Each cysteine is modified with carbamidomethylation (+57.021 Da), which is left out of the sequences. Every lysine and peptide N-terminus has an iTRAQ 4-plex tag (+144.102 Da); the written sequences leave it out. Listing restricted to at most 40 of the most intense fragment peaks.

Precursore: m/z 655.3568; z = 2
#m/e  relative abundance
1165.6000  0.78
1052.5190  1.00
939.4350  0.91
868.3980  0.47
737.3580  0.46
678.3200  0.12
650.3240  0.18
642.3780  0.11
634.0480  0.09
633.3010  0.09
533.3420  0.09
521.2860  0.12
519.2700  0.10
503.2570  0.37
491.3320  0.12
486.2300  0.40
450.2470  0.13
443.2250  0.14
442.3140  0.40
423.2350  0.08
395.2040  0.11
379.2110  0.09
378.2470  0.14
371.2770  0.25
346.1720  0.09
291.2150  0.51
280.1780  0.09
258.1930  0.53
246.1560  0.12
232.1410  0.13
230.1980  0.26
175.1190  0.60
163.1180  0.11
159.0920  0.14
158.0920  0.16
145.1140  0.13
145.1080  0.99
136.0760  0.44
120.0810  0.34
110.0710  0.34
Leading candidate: IIAMSFPSSGR
Estimated confidence: very strong, 99%
Modifications: only the fixed ones
Elemental formula: C55[13C]3H96N15[15N]O16S
Bonds covered: 8 of 10
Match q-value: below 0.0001
Protein's organism: Mus musculus
Order not shown by the fragments: P7-S9
Annotated peaks: 120.0810 -> immonium F; 145.1080 -> intact tag; 158.0920 -> y1-NH3; 175.1190 -> y1; 230.1980 -> a1; 232.1410 -> y2; 258.1930 -> b1; 371.2770 -> b2; 442.3140 -> b3; 486.2300 -> y5-NH3; 503.2570 -> y5; 633.3010 -> y6-NH3; 642.3780 -> b5-H2O; 650.3240 -> y6; 737.3580 -> y7; 868.3980 -> y8; 939.4350 -> y9; 1052.5190 -> y10

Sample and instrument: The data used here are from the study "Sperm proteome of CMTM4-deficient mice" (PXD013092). Sample: Mus musculus. Recorded for this sample: material: sperm; itraq mix: Cmtm4 knockout and wild type. Protein digestion was performed with trypsin. Which instrument? Q Exactive.